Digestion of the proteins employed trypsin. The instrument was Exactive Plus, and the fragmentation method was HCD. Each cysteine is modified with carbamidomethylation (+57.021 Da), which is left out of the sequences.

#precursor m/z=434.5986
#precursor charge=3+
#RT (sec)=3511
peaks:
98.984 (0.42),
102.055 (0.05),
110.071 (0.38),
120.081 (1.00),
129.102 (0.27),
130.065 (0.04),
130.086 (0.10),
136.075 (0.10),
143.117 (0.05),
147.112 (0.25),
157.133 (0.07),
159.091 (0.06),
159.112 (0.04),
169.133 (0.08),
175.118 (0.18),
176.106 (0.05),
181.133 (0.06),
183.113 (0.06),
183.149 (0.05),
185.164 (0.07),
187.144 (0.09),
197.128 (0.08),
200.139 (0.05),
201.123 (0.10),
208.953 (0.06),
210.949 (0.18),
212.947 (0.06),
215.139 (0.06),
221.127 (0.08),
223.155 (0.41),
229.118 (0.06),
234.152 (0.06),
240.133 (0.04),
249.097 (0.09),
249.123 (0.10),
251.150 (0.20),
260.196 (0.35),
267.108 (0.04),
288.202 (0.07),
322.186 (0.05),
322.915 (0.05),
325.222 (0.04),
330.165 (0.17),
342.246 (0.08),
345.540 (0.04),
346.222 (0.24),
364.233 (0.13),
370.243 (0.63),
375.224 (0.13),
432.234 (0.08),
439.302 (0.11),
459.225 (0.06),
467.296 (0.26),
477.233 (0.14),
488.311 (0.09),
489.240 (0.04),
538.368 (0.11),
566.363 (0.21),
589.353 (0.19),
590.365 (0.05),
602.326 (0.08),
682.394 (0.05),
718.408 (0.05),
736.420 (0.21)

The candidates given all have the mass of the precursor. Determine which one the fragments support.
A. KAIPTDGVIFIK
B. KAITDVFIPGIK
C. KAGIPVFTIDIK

C

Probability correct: 0.99
Fragment matches: {"120.081": "b3-H2O^2+", "370.243": "b4", "260.196": "y2", "129.102": "y1-H2O", "467.296": "b5", "147.112": "y1", "736.420": "y6", "566.363": "b6", "589.353": "y5", "330.165": "internal TID", "477.233": "internal FTID", "375.224": "y3", "439.302": "a5", "538.368": "a6", "130.086": "y1-NH3", "201.123": "internal ID-CO", "249.123": "internal FT", "488.311": "y4", "187.144": "internal TI-CO", "342.246": "a4", "197.128": "internal PV", "169.133": "internal PV-CO", "221.127": "internal FT-CO", "183.113": "b2-NH3", "215.139": "internal TI", "234.152": "b5^2+", "229.118": "internal ID", "200.139": "b2", "718.408": "y6-H2O", "240.133": "b3-NH3"}